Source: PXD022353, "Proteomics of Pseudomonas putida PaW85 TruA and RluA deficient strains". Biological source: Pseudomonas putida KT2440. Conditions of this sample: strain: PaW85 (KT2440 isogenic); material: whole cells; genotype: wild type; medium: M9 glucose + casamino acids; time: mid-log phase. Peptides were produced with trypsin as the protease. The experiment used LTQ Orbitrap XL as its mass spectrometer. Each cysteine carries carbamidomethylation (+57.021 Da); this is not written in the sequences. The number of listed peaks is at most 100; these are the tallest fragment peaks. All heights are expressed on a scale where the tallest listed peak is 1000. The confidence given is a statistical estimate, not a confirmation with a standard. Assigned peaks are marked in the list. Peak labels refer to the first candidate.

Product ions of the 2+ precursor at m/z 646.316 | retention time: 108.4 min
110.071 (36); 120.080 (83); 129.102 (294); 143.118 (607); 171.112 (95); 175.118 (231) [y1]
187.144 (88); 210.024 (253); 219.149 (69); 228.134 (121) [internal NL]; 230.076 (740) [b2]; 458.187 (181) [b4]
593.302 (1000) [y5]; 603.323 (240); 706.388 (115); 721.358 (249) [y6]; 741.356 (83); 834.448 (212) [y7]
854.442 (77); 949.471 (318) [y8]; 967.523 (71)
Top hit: DNLDLQPSAYR (confidence 99%)
Share of listed intensity explained: 59% | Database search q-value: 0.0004 | Taxon: Pseudomonas putida | Stretches of unproven order: D1-N2, P7-Y10